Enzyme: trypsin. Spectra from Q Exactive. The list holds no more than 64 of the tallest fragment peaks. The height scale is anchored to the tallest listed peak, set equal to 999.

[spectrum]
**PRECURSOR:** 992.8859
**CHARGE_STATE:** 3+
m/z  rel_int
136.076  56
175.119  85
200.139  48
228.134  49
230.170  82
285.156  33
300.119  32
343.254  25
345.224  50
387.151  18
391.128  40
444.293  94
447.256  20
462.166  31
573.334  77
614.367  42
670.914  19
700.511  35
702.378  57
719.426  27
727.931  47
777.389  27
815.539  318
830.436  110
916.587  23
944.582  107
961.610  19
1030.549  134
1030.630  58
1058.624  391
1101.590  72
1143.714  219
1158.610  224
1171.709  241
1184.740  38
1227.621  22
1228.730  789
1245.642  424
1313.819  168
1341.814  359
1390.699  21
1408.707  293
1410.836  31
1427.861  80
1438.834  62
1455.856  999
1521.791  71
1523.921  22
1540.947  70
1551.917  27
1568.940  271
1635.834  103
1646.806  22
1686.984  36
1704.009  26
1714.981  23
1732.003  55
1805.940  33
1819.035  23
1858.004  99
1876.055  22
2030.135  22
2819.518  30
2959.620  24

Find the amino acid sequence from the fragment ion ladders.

The uncharged mass of the precursor at m/z 992.8859 (3+) is 2975.636 Da.

From a start of water plus a proton (19.018), the y ions read from the C-terminal end:
y1 175.119: +156.101 = R
y3 345.224: +170.105 = a mass that would fit A + V, or G + L/I
y4 444.293: +99.069 = V
y5 573.334: +129.041 = E
y6 702.378: +129.044 = E
y7 830.436: +128.058 = Q
y9 1030.549: +200.113 = a mass that would fit L/I + S, or T + V
y10 1101.590: +71.041 = A
y11 1158.610: +57.020 = G
y12 1245.642: +87.032 = S
y13 1408.707: +163.065 = Y
y14 1521.791: +113.084 = L/I
y15 1635.834: +114.043 = N
y17 1805.940: +170.106 = a mass that would fit A + V, or G + L/I
Subtracting the last y ion from MH+: 1170.70 = a gap of unknown composition

b series (read from the N-terminus; start 1.007, a proton):
b1 343.254: +342.247 = L/I with the terminal +229.16
b2 700.511: +357.257 = K(+229.16)
b3 815.539: +115.028 = D
b4 944.582: +129.043 = E
b5 1058.624: +114.042 = N
b6 1171.709: +113.085 = L/I
b7 1228.730: +57.021 = G
b8 1341.814: +113.084 = L/I
b9 1455.856: +114.042 = N
b10 1568.940: +113.084 = L/I
b11 1732.003: +163.063 = Y
b12 1819.035: +87.032 = S
b13 1876.055: +57.020 = G

So far the sequence reads [TMT6plex]-LK[TMT6plex]DENLGLNLYSGA(200.113 Da)QEEV(170.105 Da)R, with masses in place of the unread parts. Mass does not tell L from I, so L stands for either.

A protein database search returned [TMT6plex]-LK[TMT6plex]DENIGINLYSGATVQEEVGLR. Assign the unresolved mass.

- TV: calculated 200.116, observed 200.113
- GL: calculated 170.106, observed 170.105
Peptide mass: 2975.633 Da (calculated).

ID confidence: secure, 99%
Fragment annotation:
mz,ion
175.119,y1+
345.224,y3+
444.293,y4+
573.334,y5+
702.378,y6+
830.436,y7+
1030.549,y9+
1101.590,y10+
1158.610,y11+
1245.642,y12+
1408.707,y13+
1521.791,y14+
1635.834,y15+
1805.940,y17+
343.254,b1+
700.511,b2+
815.539,b3+
944.582,b4+
1058.624,b5+
1171.709,b6+
1228.730,b7+
1341.814,b8+
1455.856,b9+
1568.940,b10+
1732.003,b11+
1819.035,b12+
1876.055,b13+
1227.621,y12-H2O+
1390.699,y13-H2O+
1438.834,b9-NH3+
719.426,b9-H2O++
1551.917,b10-NH3+
1714.981,b11-NH3+
2030.135,b15-H2O+
916.587,a4+
1030.630,a5+
1143.714,a6+
1313.819,a8+
1427.861,a9+
1540.947,a10+
1704.009,a11+
200.139,int NI-CO
228.134,int NI
285.156,int NIG
387.151,int QEE
136.076,immonium Y
230.170,intact tag